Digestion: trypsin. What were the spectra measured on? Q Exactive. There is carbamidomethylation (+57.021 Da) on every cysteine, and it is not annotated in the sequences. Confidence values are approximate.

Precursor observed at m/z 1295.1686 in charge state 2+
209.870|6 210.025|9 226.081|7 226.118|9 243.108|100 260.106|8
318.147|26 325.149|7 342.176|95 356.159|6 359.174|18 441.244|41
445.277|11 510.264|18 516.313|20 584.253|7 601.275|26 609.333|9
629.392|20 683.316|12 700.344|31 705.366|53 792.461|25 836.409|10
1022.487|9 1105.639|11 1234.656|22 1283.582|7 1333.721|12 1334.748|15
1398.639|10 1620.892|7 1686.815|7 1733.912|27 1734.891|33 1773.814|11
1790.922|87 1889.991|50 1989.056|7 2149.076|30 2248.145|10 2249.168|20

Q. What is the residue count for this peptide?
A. Number of residues: 25.

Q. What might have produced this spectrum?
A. NQVVCVVGGGNTAVEEALYLANIAK (0.99)

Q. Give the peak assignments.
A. 243.11 -> b2 | 342.18 -> b3 | 1790.92 -> y18 | 1889.99 -> y19 | 441.24 -> b4 | 700.34 -> b6 | 2149.08 -> y21 | 1733.91 -> y17 | 601.28 -> b5 | 792.46 -> y7 | 1234.66 -> y11 | 516.31 -> y5 | 629.39 -> y6 | 359.17 -> internal VVC | 1333.72 -> y12 | 683.32 -> b6-NH3 | 445.28 -> y4 | 2248.15 -> y22 | 260.11 -> internal VC | 1989.06 -> y20 | 584.25 -> b5-NH3 | 226.08 -> b2-NH3 | 325.15 -> b3-NH3

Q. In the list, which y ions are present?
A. y4, y5, y6, y7, y11, y12, y17, y18, y19, y20, y21 and y22.